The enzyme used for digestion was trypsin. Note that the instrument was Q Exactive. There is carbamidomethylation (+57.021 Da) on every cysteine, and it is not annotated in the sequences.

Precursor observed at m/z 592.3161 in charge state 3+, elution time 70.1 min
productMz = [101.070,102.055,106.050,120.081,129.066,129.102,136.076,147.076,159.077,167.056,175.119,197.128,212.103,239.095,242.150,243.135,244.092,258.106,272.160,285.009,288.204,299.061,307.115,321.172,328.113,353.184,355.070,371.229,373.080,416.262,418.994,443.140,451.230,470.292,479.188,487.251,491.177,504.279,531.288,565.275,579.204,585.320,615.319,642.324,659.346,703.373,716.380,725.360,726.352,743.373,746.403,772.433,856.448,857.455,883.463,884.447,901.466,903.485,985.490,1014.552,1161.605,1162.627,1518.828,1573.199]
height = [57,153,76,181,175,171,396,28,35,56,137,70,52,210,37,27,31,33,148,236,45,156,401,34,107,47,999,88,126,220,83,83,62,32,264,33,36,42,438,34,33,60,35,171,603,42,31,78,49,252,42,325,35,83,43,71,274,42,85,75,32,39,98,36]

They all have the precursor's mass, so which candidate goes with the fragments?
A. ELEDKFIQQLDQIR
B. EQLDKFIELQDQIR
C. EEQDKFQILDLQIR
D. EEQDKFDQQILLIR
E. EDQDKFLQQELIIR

Select B (EQLDKFIELQDQIR). b and y ions matched: 6 for A, 10 for B, 3 for C, 2 for D and 2 for E.

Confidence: 0.99
Fragment matches: y_1 at 175.12 | y_2 at 288.20 | y_3 at 416.26 | y_4 at 531.29 | y_5 at 659.35 | y_6 at 772.43 | y_7 at 901.47 | y_8 at 1014.55 | y_9 at 1161.61 | b_2 at 258.11 | y_5-NH3 at 642.32 | y_5-H2O^2 at 321.17 | y_7-H2O at 883.46 | y_7-NH3 at 884.45 | b_3-H2O at 353.18 | b_6-H2O at 743.37 | b_7-H2O at 856.45 | b_7-NH3 at 857.46 | b_8-H2O at 985.49 | a_1 at 102.06 | internal-QL at 242.15 | internal-IE at 243.14 | internal-QD at 244.09 | internal-LDKF at 504.28 | immonium Q at 101.07 | immonium F at 120.08